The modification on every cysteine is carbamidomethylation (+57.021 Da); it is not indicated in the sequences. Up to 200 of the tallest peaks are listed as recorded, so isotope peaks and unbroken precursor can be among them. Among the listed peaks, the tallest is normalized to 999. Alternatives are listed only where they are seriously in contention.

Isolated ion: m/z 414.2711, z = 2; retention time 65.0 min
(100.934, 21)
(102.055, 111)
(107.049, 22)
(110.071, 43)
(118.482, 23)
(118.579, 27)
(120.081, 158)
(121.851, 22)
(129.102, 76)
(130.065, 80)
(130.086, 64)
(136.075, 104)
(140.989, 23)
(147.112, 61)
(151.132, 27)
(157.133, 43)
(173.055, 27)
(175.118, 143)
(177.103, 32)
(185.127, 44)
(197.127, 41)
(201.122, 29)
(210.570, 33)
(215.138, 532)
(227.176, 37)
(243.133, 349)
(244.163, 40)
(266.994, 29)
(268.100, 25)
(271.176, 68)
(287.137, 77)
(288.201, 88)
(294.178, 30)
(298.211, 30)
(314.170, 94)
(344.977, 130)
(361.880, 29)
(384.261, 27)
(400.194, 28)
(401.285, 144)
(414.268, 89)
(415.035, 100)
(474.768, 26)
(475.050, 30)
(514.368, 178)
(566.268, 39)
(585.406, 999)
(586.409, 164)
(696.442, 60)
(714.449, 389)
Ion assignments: y(1) +R 175.118; y(2) +I 288.201; y(3) +I 401.285; y(4) +L 514.368; y(5) +A 585.406; y(6) +E 714.449; b(2) +LE 243.133; b(3) +A 314.170; y(2)-NH3 271.176; y(3)-NH3 384.261; y(6)-H2O 696.442; a(2) 215.138; prec^2 414.268; int(AL-CO) 157.133; int(AL) 185.127; int(LI) 227.176; int(ALI) 298.211; imm(E) 102.055; y(5) isotope 586.409
Assignment: LEALIIR
Est. probability: 50%
Also possible: LEALLLR, probability 50%
The sequence fits with Ile and with Leu.
Observed mass: 826.528 Da

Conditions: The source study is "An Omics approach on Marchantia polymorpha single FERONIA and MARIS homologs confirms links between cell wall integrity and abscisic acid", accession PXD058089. Source organism: Marchantia polymorpha. The sample: run type: fraction series; material: thallus with rhizoids; pooled conditions: Tak-1, Tak-2, Mpfer-1, Mpmri-1; extract: strong cation exchange fractionation; fraction: SCX fraction 7. Protease used: trypsin. Which instrument and fragmentation? Q Exactive Plus and HCD.